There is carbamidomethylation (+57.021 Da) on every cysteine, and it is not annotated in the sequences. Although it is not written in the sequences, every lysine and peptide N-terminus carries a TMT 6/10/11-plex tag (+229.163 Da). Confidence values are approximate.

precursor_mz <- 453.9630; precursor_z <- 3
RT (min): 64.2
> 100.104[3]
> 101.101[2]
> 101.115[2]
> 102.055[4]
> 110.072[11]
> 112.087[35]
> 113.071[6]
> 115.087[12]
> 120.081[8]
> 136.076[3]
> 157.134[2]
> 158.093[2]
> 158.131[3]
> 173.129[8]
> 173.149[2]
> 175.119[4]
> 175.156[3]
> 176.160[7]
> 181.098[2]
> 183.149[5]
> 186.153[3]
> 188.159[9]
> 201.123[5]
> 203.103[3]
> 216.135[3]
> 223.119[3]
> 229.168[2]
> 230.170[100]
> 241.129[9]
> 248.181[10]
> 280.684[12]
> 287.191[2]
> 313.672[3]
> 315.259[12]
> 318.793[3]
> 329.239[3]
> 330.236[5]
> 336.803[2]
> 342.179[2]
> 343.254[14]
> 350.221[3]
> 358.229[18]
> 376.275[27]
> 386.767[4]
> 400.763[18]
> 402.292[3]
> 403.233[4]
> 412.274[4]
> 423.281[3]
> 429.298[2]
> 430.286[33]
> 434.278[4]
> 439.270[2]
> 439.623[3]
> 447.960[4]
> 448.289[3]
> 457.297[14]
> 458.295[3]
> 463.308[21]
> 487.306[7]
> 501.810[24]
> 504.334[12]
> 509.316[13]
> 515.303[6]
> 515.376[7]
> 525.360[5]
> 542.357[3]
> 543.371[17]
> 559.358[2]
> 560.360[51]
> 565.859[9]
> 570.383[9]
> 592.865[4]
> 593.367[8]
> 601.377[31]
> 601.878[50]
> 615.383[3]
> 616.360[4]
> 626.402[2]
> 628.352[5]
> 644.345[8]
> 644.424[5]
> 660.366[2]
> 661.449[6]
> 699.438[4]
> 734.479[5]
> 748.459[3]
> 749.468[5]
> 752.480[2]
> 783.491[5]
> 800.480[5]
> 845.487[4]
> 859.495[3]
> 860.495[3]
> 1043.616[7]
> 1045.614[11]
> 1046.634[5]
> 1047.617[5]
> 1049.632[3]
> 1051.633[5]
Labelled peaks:
376.275 → y1
463.308 → y2
560.360 → y3
280.684 → y3^2+
509.316 → y7^2+
343.254 → b1
430.286 → b2
543.371 → b3
644.424 → b4
400.763 → b5^2+
699.438 → y4-NH3
350.221 → y4-NH3^2+
800.480 → y5-NH3
412.274 → b2-H2O
525.360 → b3-H2O
626.402 → b4-H2O
783.491 → b5-NH3
315.259 → a1
402.292 → a2
515.376 → a3
447.960 → p-H2O^3+
448.289 → p-NH3^3+
112.087 → Imm-R-NH3
230.170 → whole tag
Top hit: ISITRPSK (prob. 99%)
Modifications: only the fixed ones | Precursor mass error: +1.5 ppm | Bond coverage: 7 of 7 | Taxon: Canis lupus | Precursor neutral mass: 1358.867 Da | Residues whose order the peaks leave open: none

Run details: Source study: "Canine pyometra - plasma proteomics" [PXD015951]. The biological material was derived from Canis lupus familiaris. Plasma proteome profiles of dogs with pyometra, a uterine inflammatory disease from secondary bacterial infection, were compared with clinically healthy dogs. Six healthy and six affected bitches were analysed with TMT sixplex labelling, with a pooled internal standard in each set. The sample: material: blood plasma. Proteolytic enzyme: trypsin. Instrument used: Q Exactive Plus.